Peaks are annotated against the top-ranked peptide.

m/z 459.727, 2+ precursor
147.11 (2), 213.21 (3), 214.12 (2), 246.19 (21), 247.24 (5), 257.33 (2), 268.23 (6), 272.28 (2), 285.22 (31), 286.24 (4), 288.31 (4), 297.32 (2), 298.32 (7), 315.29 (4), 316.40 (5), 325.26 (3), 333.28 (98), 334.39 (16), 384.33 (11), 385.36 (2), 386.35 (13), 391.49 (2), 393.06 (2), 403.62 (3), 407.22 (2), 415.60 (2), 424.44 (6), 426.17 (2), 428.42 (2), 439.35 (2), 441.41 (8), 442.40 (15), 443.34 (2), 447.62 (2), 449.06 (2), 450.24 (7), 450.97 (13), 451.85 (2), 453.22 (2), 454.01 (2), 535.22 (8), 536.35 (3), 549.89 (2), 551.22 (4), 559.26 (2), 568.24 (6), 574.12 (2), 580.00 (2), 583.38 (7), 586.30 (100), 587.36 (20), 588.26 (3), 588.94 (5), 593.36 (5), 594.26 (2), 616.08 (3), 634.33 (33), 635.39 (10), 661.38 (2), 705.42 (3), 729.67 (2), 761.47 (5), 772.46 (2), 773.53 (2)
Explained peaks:
| m/z | ion |
|---|---|
| 147.11 | y1 |
| 285.22 | b2 |
| 315.29 | y2-H2O |
| 333.28 | y2 |
| 384.33 | b3 |
| 385.36 | b3 isotope |
| 386.35 | y6++ |
| 450.97 | parent-H2O++ |
| 453.22 | b4-H2O |
| 535.22 | y4 |
| 536.35 | y4 isotope |
| 568.24 | b5-H2O |
| 586.30 | b5 |
| 587.36 | b5 isotope |
| 634.33 | y5 |
| 635.39 | y5 isotope |
Proposed sequence: FHVSDWK
ID confidence: fair, 75%
Other candidates: nothing close

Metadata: Species listed for the study: Bathymodiolus thermophilus and Bathymodiolus azoricus. Experimental condition: material: gill tissue. Peptides were generated by digestion with trypsin. Fragments were measured at unit resolution, so match them within 0.5 m/z.